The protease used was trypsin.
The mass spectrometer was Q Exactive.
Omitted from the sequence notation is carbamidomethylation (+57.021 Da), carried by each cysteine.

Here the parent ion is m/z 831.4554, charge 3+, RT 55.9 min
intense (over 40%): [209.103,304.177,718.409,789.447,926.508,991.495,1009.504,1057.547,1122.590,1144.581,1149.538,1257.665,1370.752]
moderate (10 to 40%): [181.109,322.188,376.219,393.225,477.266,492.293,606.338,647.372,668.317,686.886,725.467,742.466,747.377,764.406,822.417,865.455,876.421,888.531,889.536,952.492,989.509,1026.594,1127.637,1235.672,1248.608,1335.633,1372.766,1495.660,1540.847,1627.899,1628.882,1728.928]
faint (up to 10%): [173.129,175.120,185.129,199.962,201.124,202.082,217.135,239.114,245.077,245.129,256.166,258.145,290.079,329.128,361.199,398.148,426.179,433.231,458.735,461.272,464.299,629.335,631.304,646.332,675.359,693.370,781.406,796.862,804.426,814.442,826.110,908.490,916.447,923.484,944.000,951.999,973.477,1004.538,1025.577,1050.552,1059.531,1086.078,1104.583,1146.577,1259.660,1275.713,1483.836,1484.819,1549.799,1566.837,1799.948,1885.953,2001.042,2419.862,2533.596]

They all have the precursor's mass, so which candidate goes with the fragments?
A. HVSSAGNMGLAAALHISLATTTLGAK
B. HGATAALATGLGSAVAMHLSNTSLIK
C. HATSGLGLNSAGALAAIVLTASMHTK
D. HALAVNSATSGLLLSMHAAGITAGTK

D, i.e. HALAVNSATSGLLLSMHAAGITAGTK. Matching b and y ions: 1 for A, 3 for B, 3 for C and 37 for D.

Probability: 0.90
Fragment matches: 376.219 is y4, 477.266 is y5, 647.372 is y7, 718.409 is y8, 789.447 is y9, 926.508 is y10, 1057.547 is y11, 1144.581 is y12, 1257.665 is y13, 629.335 is y13^2+, 1370.752 is y14, 1483.836 is y15, 1540.847 is y16, 1627.899 is y17, 814.442 is y17^2+, 1728.928 is y18, 1799.948 is y19, 944.000 is y20^2+, 2001.042 is y21, 1050.552 is y22^2+, 1086.078 is y23^2+, 209.103 is b2, 322.188 is b3, 393.225 is b4, 492.293 is b5, 606.338 is b6, 693.370 is b7, 764.406 is b8, 865.455 is b9, 433.231 is b9^2+, 952.492 is b10, 1009.504 is b11, 1122.590 is b12, 1235.672 is b13, 1566.837 is b16, 923.484 is b19^2+, 951.999 is b20^2+, 908.490 is y10-H2O, 304.177 is b3-H2O, 675.359 is b7-H2O, 747.377 is b8-NH3, 991.495 is b11-H2O, 1104.583 is b12-H2O, 1549.799 is b16-NH3, 1885.953 is b20-NH3, 181.109 is a2, 464.299 is a5, 173.129 is internal LS-CO, 185.129 is internal AL, 201.124 is internal LS, 202.082 is internal NS, 256.166 is internal ALA, 258.145 is internal SGL
Probable second peptide in the scan: APCSVCIETGVEWR (2+, m/z 832.38): 175.120 is y1, 329.128 is b3, 361.199 is y2, 646.332 is y5, 876.421 is y7, 989.509 is y8, 1149.538 is y9, 1248.608 is y10, 1335.633 is y11, 1495.660 is y12